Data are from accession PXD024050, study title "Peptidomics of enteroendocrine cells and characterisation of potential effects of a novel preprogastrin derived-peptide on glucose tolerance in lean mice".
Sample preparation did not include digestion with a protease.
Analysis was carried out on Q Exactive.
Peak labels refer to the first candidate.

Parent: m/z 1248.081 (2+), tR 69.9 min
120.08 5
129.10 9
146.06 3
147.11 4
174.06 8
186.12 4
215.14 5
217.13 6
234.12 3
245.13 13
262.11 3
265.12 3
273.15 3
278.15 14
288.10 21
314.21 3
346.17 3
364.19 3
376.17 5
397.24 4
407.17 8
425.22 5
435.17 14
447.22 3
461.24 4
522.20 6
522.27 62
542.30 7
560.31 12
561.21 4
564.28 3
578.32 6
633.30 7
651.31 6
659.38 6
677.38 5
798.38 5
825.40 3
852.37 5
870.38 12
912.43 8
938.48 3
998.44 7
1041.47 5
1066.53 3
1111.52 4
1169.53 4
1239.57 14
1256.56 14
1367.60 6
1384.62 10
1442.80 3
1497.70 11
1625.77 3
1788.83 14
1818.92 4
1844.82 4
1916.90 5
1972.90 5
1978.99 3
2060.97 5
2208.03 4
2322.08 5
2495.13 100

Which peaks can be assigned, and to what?
278.15 = y2, 425.22 = y3, 522.27 = y4, 651.31 = y5, 798.38 = y6, 912.43 = y7, 1041.47 = y8, 1169.53 = y9, 1256.56 = y10, 1384.62 = y11, 1497.70 = y12, 1625.77 = y13, 1788.83 = y14, 1916.90 = y15, 2060.97 = y17, 2208.03 = y18, 2322.08 = y19, 174.06 = b1, 288.10 = b2, 435.17 = b3, 522.20 = b4, 870.38 = b7, 998.44 = b8, 1111.52 = b9, 1239.57 = b10, 1844.82 = b15, 633.30 = y5-H2O, 1367.60 = y11-NH3, 561.21 = b5-H2O, 852.37 = b7-H2O, 146.06 = a1, 407.17 = a3, 2495.13 = parent, 186.12 = internal-GK, 217.13 = internal-PF-CO, 245.13 = internal-PF, 273.15 = internal-SGK, 376.17 = internal-PFM, 120.08 = Imm-F

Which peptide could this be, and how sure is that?
[Acetyl]-MNFSGKYQLQSQENFEPFMK, 0.90

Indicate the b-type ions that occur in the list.
b1, b2, b3, b4, b7, b8, b9, b10 and b15.

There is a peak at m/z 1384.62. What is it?
The identity of the m/z 1384.62 peak is y11: the last 11 residues (QSQENFEPFMK), charge 1+.

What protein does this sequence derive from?
Fatty acid-binding protein, liver (Fabp1, P12710), residues 1 to 20.

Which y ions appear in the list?
y2, y3, y4, y5, y6, y7, y8, y9, y10, y11, y12, y13, y14, y15, y17, y18 and y19.